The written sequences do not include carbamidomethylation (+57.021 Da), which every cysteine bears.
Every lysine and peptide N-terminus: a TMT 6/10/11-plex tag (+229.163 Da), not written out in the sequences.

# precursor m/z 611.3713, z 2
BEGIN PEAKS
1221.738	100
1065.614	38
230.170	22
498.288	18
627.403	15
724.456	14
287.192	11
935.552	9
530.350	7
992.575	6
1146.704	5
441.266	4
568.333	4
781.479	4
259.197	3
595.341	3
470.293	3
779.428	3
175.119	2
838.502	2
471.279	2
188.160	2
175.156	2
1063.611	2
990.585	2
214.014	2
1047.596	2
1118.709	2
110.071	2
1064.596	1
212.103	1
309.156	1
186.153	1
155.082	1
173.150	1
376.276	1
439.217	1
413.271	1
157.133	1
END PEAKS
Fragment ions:
- 376.276: y1
- 530.350: y3
- 627.403: y4
- 724.456: y5
- 781.479: y6
- 838.502: y7
- 935.552: y8
- 287.192: b1
- 441.266: b3
- 498.288: b4
- 595.341: b5
- 259.197: a1
- 413.271: a3
- 470.293: a4
- 1221.738: prec
- 212.103: PGG internal
- 309.156: PGGP internal
- 230.170: whole tag
Peptide call: GPGGPPGPK
Certainty: 99%
PTMs: only the fixed ones
Chemical formula: C50[13C]8H94N12[15N]2O14
Theoretical neutral mass: 1220.7283 Da
Error: -0.2 ppm
Matched intensity: 73%
Cleavages seen: 7 of 8
Source protein: Collagen alpha-1(I) chain (COL1A1, P02452)
Location: 422-430
Species: Homo sapiens
Precursor neutral mass: 1220.728 Da
Peptide ends: one end was not made by the enzyme
Order not fixed by the main ion series: G7-P8

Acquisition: Species sampled: Homo sapiens. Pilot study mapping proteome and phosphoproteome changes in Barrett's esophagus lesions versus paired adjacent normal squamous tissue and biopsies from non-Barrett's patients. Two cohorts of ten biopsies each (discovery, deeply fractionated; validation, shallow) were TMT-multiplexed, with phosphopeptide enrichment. Sample details: material: esophageal biopsy; multiplexed: Barrett's esophagus, paired adjacent normal and non-Barrett's control biopsies. Peptides were generated by digestion with trypsin. Spectra were acquired on Q Exactive HF-X. Charge deconvolution was applied to those fragments whose charge was readable.